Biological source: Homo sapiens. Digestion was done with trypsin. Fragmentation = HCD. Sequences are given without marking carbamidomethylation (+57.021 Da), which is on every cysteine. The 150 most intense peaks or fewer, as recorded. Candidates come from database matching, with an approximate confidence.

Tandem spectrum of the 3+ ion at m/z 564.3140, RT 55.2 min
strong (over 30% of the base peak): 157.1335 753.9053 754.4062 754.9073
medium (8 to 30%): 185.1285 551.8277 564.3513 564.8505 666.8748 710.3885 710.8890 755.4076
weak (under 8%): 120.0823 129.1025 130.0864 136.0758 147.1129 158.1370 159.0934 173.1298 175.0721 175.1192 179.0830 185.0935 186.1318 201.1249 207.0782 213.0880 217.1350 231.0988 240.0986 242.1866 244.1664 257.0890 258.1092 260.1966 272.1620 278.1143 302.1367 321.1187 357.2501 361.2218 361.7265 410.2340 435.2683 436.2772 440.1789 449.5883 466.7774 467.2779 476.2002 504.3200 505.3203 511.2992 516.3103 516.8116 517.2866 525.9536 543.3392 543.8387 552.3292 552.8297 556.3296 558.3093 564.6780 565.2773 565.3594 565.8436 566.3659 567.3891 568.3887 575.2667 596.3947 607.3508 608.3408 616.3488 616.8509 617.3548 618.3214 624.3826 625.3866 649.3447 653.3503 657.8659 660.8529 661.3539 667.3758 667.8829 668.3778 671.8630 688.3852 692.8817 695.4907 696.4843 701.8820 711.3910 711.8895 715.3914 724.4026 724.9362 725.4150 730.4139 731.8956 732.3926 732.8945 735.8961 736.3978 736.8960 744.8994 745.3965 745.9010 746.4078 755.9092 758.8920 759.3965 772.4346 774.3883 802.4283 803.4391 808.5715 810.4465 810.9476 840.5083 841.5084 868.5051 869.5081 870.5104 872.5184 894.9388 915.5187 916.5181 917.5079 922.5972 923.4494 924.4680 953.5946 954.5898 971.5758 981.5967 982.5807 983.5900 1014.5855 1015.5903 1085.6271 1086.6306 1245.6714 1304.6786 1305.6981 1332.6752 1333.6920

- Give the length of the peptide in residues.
  15 residues in total.

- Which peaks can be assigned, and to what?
  753.9053 y13²⁺, 754.4062 y13²⁺ isotope, 754.9073 y13²⁺ 2nd isotope, 157.1335 a2, 710.3885 y12²⁺, 551.8277 y9²⁺, 755.4076 y13²⁺ 3rd isotope, 710.8890 y12²⁺ isotope, 185.1285 b2, 666.8748 y11²⁺, 616.3488 y10²⁺, 552.3292 y9²⁺ isotope, 667.3758 y11²⁺ isotope, 745.3965 y13-NH3²⁺, 915.5187 y7-NH3, 175.1192 y1, 711.3910 y12²⁺ 2nd isotope, 616.8509 y10²⁺ isotope, 745.9010 y13-NH3²⁺ isotope, 744.8994 y13-H2O²⁺, 802.4283 y6-NH3, 158.1370 a2 isotope, 916.5181 y7-NH3 isotope, 516.3103 y8²⁺, 1014.5855 y8-NH3, 617.3548 y10²⁺ 2nd isotope, 552.8297 y9²⁺ 2nd isotope, 667.8829 y11²⁺ 2nd isotope, 1085.6271 y9-NH3, 1015.5903 y8-NH3 isotope, 435.2683 y3, 272.1620 b3, 746.4078 y13-NH3²⁺ 2nd isotope, 466.7774 y7²⁺, 120.0823 immonium F, 173.1298 int IS-CO, 1086.6306 y9-NH3 isotope, 688.3852 y5-NH3, 558.3093 precursor-H2O³⁺, 516.8116 y8²⁺ isotope, 302.1367 int TEA, 657.8659 y11-H2O²⁺, 810.4465 y14²⁺, 810.9476 y14²⁺ isotope, 467.2779 y7²⁺ isotope, 186.1318 b2 isotope, 244.1664 a3, 711.8895 y12²⁺ 3rd isotope, 175.0721 int SS, 231.0988 int TE, 410.2340 y6²⁺, 213.0880 int TE-H2O, 701.8820 y12-NH3²⁺, 201.1249 int IS

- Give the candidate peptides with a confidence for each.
  AISSTEAVLNNRFIR (confidence 99%)

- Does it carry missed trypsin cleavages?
  It contains 1, located after R12.

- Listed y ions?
  y1, y3, y6, y7, y8, y9, y10, y11, y12, y13 and y14.

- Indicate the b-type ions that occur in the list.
  b2 and b3.

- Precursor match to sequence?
  Since the calculated m/z is 564.3127, the error works out to +2.3 ppm.